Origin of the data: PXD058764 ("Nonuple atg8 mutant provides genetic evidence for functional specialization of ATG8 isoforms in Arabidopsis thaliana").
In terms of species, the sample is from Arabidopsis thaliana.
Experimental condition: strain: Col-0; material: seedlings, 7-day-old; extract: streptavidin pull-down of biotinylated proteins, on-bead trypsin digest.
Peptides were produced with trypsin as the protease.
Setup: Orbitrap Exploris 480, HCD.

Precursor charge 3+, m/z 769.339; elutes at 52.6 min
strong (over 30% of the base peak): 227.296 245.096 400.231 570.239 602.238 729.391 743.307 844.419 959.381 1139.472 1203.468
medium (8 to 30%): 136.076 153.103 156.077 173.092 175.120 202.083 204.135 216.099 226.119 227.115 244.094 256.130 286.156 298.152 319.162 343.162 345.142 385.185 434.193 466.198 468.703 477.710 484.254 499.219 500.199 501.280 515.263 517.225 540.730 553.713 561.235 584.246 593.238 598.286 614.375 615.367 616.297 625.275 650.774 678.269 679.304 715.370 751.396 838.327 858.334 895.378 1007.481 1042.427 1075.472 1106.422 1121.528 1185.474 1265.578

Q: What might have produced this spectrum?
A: PQFDHQNSSGSNYDDLTPQR
Estimated probability: 0.99

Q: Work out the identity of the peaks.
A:
136.076 → imm(Y)
175.120 → y(1)
226.119 → b(2)
400.231 → y(3)
434.193 → b(7)^2
468.703 → b(8)-H2O^2
477.710 → b(8)^2
484.254 → y(4)-NH3
501.280 → y(4)
540.730 → b(10)-H2O^2
584.246 → b(11)-H2O^2
625.275 → b(5)
729.391 → y(6)
844.419 → y(7)
1007.481 → y(8)
1121.528 → y(9)
1265.578 → y(11)